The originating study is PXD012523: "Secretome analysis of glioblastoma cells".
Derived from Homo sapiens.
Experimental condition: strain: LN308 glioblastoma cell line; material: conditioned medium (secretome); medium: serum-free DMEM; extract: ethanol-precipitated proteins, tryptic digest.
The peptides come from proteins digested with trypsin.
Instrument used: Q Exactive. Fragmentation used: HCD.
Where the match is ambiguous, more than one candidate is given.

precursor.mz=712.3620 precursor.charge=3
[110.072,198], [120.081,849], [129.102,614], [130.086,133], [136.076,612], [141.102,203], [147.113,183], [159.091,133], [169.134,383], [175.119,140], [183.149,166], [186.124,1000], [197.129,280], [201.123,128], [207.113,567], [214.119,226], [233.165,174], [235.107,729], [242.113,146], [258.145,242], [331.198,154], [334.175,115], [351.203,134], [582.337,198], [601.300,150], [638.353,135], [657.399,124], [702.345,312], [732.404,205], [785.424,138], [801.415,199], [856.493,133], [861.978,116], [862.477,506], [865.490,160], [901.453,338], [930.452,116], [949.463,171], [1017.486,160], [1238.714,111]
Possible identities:
- AYVPPKDLSFSEVTSYGFK (very high, 99%)
Monoisotopic mass: 2134.0623 Da
Mass error: +0.9 ppm
Cleavages seen: 9 of 18
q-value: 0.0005
Precursor neutral mass: 2134.064 Da
Residues the ladder does not order: A1-Y2, P4-F10, S15-Y16, G17-F18
Peak assignments: 120.081 is Imm-F, 129.102 is y1-H2O, 130.086 is y1-NH3, 136.076 is Imm-Y, 147.113 is y1, 169.134 is int(VP-CO), 197.129 is int(VP), 201.123 is int(LS), 207.113 is a2, 235.107 is b2, 334.175 is b3, 351.203 is y3, 601.300 is y5, 638.353 is int(PPKDLS), 702.345 is y6, 801.415 is y7, 901.453 is y16^2, 930.452 is y8, 1017.486 is y9